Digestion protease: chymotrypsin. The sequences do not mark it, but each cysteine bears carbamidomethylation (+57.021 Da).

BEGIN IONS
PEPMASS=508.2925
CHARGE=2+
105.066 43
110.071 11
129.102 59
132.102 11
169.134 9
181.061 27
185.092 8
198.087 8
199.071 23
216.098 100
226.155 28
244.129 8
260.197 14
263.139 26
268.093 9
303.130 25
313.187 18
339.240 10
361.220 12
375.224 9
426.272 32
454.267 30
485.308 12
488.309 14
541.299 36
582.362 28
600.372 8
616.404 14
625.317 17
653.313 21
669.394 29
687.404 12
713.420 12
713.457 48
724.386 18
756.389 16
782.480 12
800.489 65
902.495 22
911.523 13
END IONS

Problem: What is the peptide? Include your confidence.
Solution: SQSPKLDKL
Confidence: 0.99

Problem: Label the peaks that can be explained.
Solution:
ion	m/z
y1	132.102
internal-SP	185.092
b2-H2O	198.087
b2-NH3	199.071
b2	216.098
internal-PK	226.155
internal-DK	244.129
y2	260.197
b3	303.130
internal-SPK	313.187
internal-PKL	339.240
y3	375.224
internal-SPKL	426.272
internal-PKLD	454.267
internal-KLDK	485.308
y4	488.309
internal-PKLDK	582.362
y5	616.404
y6	713.457
b7	756.389
y7-H2O	782.480
y7	800.489
y8-NH3	911.523

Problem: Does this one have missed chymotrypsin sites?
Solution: The sequence shows 1: after L6.

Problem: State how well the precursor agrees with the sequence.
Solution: Taking 508.2928 as the calculated m/z, the error equals -0.5 ppm.

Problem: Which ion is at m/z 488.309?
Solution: The peak at m/z 488.309 is the ion y4, which here means the last 4 residues (LDKL), charge 1+.